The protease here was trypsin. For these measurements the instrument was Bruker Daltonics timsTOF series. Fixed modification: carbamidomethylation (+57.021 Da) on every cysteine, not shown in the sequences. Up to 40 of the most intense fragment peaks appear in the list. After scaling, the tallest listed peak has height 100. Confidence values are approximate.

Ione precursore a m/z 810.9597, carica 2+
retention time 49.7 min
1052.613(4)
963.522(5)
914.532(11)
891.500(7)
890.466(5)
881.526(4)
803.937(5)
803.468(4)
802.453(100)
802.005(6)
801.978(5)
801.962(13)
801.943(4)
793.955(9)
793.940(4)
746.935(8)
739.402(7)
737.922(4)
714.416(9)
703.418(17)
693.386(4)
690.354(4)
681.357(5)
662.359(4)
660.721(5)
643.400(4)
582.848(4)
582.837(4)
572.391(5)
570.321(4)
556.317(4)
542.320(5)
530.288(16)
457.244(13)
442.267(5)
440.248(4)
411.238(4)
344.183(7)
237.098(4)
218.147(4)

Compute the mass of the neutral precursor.
Result 1619.905 Da; calc: (m/z − 1.00728) × 2.

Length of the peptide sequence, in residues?
It contains 17 residues.

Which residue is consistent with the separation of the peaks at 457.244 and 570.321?
The gap equals 113.077 and corresponds to leucine or isoleucine (L/I), which has a residue mass of 113.084.

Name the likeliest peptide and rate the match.
* QSGAIIHTVALGPSAAK	secure, 99%

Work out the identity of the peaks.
{"p-NH3^2": 802.453, "y15^2": 703.418, "y6": 530.288, "b5": 457.244, "y10": 914.532, "y8": 714.416, "y16^2": 746.935, "b9-NH3": 890.466, "y2": 218.147, "b7-NH3": 690.354, "p-H2O^2": 801.943, "y12^2": 582.837, "b6": 570.321, "b15-H2O^2": 693.386, "y16-H2O^2": 737.922}

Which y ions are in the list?
y2, y6, y8, y10, y12, y15 and y16.

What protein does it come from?
Calcium-activated chloride channel regulator 1 (A0A8D0YMY1, Sus scrofa), residues 427 to 443 (not unique: other genes encoding it, 26).